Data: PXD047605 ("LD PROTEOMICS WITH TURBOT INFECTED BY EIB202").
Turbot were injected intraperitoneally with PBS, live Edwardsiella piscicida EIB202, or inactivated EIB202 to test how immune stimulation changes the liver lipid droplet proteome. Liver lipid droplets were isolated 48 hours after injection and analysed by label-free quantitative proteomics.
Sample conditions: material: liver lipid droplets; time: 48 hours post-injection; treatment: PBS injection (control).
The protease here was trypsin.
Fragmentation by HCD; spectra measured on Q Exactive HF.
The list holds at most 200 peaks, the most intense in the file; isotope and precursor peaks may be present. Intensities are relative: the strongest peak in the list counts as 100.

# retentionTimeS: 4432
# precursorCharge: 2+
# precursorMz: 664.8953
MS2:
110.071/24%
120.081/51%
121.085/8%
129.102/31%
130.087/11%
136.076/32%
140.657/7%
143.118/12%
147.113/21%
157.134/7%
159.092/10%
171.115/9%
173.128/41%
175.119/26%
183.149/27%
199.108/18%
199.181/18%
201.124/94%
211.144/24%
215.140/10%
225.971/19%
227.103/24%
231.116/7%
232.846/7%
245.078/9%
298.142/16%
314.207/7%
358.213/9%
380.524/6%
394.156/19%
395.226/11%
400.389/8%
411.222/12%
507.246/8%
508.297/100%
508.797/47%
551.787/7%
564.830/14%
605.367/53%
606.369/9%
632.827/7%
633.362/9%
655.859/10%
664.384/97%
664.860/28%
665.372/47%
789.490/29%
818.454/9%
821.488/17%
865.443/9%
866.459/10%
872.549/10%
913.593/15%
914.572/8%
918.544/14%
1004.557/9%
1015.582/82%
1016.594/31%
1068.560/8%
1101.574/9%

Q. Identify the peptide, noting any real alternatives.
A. SLLPEAIPIFTK - confident

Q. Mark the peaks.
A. y1 at 147.113 | y3 at 395.226 | y5 at 605.367 | y7 at 789.490 | y8 at 918.544 | y9 at 1015.582 | y9^2+ at 508.297 | y10^2+ at 564.830 | b2 at 201.124 | b3 at 314.207 | b8 at 821.488 | y1-H2O at 129.102 | y1-NH3 at 130.087 | a2 at 173.128 | internal LP-CO at 183.149 | internal PE-CO at 199.108 | internal LP at 211.144 | internal PE at 227.103 | internal PEA at 298.142 | internal PIF at 358.213 | internal LPEA at 411.222 | Imm-F at 120.081 | Imm-F M+1 at 121.085 | y9^2+ M+1 at 508.797 | y5 M+1 at 606.369 | y9 M+1 at 1016.594

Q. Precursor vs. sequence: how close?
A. The calculated m/z is 664.8948, so the error is +0.7 ppm.